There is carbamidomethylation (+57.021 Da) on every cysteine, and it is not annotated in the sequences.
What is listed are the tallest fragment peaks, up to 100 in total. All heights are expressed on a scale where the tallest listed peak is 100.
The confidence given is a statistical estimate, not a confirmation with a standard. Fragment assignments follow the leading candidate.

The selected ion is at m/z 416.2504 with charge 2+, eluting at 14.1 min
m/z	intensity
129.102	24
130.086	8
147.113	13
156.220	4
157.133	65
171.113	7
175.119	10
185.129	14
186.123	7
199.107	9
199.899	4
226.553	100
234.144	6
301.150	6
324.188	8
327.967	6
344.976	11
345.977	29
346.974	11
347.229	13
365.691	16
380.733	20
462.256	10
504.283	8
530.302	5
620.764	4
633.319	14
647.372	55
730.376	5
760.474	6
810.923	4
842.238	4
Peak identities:
157.133  a2
647.372  y6
129.102  y1-H2O
380.733  y7^2
185.129  b2
347.229  y3
147.113  y1
462.256  y4
130.086  y1-NH3
324.188  y6^2
171.113  int LG
186.123  int GK
301.150  int GKD
234.144  y2
ID: ALGKDISK
Confidence: 0.99
PTMs: none; Formula: C36H66N10O12; Theoretical neutral mass: 830.4862 Da; Precursor mass error: +0.1 ppm; Matched intensity: 51%; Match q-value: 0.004; Source protein: Glutamate dehydrogenase (CBS1_04315, A0ABX5QRC7); Location: 212-219; Precursor neutral mass: 830.486 Da; Residues the ladder does not order: G3-K4

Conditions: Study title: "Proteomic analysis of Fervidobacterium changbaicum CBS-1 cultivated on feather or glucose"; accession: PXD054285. This sample is of Fervidobacterium changbaicum origin. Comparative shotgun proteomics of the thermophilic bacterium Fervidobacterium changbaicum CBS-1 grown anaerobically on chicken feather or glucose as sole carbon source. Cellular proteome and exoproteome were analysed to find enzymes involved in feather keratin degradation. Sample conditions: strain: CBS-1; genome: CP026721. The proteins had been digested by trypsin. The mass spectrometer used for acquisition was Orbitrap Exploris 480.